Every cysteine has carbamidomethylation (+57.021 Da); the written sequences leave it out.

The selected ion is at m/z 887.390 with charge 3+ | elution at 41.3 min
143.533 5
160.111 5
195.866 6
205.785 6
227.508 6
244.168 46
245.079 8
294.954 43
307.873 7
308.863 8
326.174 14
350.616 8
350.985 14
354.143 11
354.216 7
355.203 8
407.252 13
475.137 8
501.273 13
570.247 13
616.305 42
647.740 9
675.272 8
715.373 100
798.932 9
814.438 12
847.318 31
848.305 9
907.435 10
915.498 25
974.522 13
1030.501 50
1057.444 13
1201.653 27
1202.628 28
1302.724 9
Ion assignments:
- 244.168: y2
- 245.079: int DE
- 326.174: int DPL
- 354.143: b4-H2O
- 354.216: y3-H2O
- 355.203: y3-NH3
- 475.137: int DEDD
- 501.273: y4
- 570.247: int PLDED
- 616.305: y5
- 675.272: b7
- 715.373: y6
- 814.438: y7
- 847.318: b9
- 907.435: y16++
- 915.498: y8
- 1030.501: y9
- 1057.444: b11
Interpretation: ENGASESGDPLDEDDVDTVVDEQPK
P(correct): 0.90
Other contenders: none found
Chemical formula: C107H166N28O51 | Calculated monoisotopic mass: 2659.1257 Da | Explained intensity: 65% | Observed mass: 2659.148 Da

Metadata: The sample under study is from Homo sapiens. Peptide fragmentation: HCD.